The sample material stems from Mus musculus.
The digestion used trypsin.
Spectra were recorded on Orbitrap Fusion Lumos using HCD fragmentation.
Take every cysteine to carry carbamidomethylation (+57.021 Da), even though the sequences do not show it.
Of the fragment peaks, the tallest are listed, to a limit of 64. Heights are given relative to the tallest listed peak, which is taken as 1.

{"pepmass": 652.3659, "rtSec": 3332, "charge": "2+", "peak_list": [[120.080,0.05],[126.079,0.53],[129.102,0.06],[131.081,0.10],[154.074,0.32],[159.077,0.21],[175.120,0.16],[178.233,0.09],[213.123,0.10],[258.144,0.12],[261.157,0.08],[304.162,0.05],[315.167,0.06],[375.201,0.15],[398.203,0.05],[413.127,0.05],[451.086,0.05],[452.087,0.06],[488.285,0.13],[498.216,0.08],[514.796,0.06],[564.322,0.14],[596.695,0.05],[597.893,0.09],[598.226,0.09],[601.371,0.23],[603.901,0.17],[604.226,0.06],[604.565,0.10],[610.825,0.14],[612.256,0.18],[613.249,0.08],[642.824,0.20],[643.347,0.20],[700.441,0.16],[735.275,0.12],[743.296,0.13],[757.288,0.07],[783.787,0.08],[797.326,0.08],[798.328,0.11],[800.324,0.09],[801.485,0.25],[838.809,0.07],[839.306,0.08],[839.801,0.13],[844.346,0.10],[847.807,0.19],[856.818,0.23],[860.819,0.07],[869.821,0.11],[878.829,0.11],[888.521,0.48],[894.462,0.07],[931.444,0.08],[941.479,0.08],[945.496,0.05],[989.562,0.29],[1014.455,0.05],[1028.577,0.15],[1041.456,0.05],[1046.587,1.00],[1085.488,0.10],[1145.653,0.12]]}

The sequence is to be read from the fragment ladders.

Charge 2+ and m/z 652.3659 put the neutral mass of the precursor at 1302.717 Da.

In the y series, reading runs from the C-terminus and begins at water plus a proton (19.018):
y1 175.120: +156.102 = R
y2 304.162: +129.042 = E
y3 375.201: +71.039 = A
y4 488.285: +113.084 = L/I
y5 601.371: +113.086 = L/I
y6 700.441: +99.070 = V
y7 801.485: +101.044 = T
y8 888.521: +87.036 = S
y9 989.562: +101.041 = T
y10 1046.587: +57.025 = G
y11 1145.653: +99.066 = V
How far from the last y ion to MH+? 158.07 = a gap that may be A + S, or G + T (this step gives no order)

b ladder from the N-terminus, baseline proton = 1.007:
b2 159.077: +158.070 = a gap that may be A + S, or G + T (this step gives no order)
b3 258.144: +99.067 = V
b4 315.167: +57.023 = G

These singly charged ions give only part of the sequence: <gap 158.070>VGTSTVLLAER. Mass does not tell L from I, so L stands for either.

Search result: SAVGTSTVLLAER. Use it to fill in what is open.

158.070 Da is SA, whose residues add up to 158.069.
The whole peptide comes to 1302.714 Da, against 1302.717 measured.

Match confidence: 99%
Fragment matches: 131.081 a2, 159.077 b2, 175.120 y1, 258.144 b3, 304.162 y2, 315.167 b4, 375.201 y3, 398.203 b5-H2O, 488.285 y4, 514.796 y10-H2O²⁺, 564.322 y11-H2O²⁺, 601.371 y5, 700.441 y6, 801.485 y7, 888.521 y8, 989.562 y9, 1028.577 y10-H2O, 1046.587 y10, 1145.653 y11